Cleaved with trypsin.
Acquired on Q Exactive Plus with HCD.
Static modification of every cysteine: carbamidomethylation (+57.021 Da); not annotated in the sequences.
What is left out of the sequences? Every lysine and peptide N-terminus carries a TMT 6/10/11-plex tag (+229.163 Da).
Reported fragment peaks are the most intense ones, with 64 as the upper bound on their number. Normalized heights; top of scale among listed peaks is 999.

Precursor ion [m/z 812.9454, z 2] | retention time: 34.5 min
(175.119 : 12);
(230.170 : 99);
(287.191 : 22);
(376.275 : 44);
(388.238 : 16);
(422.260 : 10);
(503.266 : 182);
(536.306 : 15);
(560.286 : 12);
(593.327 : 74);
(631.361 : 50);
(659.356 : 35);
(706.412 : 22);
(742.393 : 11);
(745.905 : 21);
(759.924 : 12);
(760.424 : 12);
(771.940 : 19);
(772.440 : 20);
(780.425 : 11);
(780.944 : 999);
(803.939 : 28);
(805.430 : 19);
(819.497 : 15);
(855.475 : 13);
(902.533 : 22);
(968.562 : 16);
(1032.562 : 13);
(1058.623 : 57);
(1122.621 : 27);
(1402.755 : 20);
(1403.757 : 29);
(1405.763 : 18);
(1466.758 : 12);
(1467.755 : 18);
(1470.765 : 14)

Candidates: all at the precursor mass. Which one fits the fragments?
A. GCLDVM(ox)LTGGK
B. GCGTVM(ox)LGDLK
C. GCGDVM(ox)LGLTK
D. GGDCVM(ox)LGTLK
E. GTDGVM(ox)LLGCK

E - GTDGVM(ox)LLGCK. The b and y ion matches total 2 for A, 2 for B, 2 for C, 2 for D and 12 for E.

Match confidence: 0.99
Marked peaks: 230.17 [tag ion], 287.19 [b1], 376.28 [y1], 388.24 [b2], 503.27 [b3], 536.31 [y2], 560.29 [b4], 593.33 [y3], 631.36 [a5], 659.36 [b5], 706.41 [y4], 742.39 [b6-CH4SO], 780.94 [precursor-CH4SO++], 803.94 [precursor-H2O++], 819.50 [y5], 855.48 [b7-CH4SO], 902.53 [y6-CH4SO], 968.56 [b8-CH4SO], 1032.56 [b8], 1058.62 [y8-CH4SO], 1122.62 [y8]